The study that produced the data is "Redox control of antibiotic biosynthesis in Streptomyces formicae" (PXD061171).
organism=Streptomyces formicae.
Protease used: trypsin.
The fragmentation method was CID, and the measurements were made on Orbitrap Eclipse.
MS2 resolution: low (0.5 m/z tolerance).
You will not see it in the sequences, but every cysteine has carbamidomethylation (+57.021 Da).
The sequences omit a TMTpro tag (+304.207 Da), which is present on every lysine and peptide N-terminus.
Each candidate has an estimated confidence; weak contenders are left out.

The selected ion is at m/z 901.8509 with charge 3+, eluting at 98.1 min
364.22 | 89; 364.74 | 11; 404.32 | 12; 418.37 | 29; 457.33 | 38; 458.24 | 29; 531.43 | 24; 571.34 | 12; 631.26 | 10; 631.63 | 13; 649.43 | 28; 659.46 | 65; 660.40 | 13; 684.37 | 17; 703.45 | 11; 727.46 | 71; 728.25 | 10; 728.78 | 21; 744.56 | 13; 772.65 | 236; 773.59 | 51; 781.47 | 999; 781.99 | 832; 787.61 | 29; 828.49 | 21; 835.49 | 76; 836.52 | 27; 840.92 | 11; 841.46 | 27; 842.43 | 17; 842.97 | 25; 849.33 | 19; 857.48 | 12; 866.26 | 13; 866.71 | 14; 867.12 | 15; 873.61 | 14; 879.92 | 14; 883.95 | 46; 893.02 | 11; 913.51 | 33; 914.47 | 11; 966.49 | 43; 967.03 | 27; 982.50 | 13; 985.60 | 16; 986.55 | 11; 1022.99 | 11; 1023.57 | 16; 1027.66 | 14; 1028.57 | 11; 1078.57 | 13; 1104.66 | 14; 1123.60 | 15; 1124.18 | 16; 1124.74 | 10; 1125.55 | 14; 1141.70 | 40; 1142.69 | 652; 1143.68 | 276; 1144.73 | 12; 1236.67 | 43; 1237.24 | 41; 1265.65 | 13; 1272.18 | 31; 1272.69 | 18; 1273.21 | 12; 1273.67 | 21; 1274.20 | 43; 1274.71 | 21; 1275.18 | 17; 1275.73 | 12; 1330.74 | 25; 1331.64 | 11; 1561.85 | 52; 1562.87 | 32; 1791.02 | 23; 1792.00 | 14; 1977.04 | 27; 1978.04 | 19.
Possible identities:
1. LLQLPSADPPLLIDADLRPEGR (prob. 99%)
Modified residues: only the fixed ones; Elemental formula: C115[13C]7H204N30[15N]2O36; Precursor error: +0.6 ppm; Matched intensity: 52%; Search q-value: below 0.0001; Protein match: Bifunctional glutamine synthetase adenylyltransferase/adenylyl-removing enzyme (glnE, A0A291Q631); Position in protein: 781-802; Measured neutral mass: 2702.531 Da; Order taken from the database: P5-D8, P9-L12, I13-D14, A15-D16, L17-R22
Peak annotations: y6++ = 364.22 | b1 = 418.37 | y8++ = 457.33 | b2 = 531.43 | b3 = 659.46 | b3 isotope = 660.40 | y6 = 727.46 | b4 or y14-H2O++ = 772.65 | y14++ = 781.47 | y8 = 913.51 | y8 isotope = 914.47 | y18++ = 966.49 | y10 = 1141.70 | b8 = 1142.69 | y14 = 1561.85 | b14 = 1791.02 | b14 isotope = 1792.00 | b16 = 1977.04 | b16 isotope = 1978.04